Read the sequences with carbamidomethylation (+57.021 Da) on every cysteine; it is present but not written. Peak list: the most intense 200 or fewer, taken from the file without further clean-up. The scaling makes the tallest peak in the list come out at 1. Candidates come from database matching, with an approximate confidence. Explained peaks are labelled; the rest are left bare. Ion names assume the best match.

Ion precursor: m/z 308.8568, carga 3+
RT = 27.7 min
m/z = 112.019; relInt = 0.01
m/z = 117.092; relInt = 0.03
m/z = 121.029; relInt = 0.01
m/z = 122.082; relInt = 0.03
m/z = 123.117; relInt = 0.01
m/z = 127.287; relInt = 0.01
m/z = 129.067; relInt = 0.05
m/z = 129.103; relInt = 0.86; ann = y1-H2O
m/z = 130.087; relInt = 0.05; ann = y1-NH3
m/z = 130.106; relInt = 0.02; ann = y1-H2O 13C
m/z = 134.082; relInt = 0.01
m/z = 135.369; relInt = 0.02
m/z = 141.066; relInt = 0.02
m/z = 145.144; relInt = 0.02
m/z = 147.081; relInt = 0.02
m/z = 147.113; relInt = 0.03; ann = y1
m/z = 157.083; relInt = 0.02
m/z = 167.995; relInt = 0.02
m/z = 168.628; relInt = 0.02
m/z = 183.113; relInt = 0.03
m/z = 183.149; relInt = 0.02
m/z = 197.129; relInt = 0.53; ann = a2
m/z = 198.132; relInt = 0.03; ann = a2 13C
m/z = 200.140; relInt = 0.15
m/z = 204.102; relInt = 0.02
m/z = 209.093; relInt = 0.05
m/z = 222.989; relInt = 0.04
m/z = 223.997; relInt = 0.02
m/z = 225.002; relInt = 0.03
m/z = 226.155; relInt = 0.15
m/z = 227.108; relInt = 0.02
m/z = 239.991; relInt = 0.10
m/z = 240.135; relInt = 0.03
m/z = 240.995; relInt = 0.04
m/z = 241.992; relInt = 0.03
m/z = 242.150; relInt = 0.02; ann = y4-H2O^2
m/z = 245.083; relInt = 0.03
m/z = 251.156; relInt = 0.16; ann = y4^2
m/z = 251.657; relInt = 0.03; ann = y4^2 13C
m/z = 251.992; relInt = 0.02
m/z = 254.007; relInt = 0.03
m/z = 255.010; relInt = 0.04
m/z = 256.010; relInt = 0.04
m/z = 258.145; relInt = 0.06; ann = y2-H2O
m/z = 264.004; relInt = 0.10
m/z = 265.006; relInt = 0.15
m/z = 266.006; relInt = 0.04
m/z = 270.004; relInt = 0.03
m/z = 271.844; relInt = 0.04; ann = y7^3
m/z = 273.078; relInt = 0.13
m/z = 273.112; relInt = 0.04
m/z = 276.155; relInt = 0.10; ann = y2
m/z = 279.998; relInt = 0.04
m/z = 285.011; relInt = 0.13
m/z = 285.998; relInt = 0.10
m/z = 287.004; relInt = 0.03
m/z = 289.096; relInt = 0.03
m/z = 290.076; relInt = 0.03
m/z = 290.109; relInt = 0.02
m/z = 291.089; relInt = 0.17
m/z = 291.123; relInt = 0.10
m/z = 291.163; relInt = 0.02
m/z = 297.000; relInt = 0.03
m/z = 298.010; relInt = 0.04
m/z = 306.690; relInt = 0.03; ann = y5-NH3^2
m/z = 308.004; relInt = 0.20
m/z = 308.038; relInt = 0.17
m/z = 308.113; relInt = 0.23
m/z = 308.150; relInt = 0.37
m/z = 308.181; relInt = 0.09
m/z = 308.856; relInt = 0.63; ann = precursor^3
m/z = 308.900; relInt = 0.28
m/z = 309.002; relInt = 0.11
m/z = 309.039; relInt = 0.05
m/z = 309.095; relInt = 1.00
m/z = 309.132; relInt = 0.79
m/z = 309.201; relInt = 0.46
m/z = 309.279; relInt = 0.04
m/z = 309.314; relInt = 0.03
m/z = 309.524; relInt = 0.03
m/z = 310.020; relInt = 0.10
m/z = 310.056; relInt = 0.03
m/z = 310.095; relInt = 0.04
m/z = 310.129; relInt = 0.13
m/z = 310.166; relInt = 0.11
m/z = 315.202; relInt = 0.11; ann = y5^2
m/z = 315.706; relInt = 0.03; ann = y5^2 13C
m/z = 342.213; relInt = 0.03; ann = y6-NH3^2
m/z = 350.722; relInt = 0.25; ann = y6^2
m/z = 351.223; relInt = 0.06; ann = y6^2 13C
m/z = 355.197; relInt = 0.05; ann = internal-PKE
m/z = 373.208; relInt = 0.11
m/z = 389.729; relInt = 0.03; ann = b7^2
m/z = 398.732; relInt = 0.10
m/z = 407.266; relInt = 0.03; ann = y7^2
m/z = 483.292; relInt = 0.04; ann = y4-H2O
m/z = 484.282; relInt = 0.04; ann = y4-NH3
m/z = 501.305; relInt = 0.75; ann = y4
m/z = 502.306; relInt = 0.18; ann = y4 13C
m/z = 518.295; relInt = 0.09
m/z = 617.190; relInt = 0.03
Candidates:
  (-17.03)-QLAKPKEK [almost certain, 99%]
Modifications: cyclisation to pyroglutamate on the N-terminus; Error: +4.9 ppm; Protein match: Sorting nexin-9 (SNX9, Q9Y5X1); Protein positions: 224-231

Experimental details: organism=Homo sapiens. Protease used: trypsin. For these spectra the fragmentation method was HCD.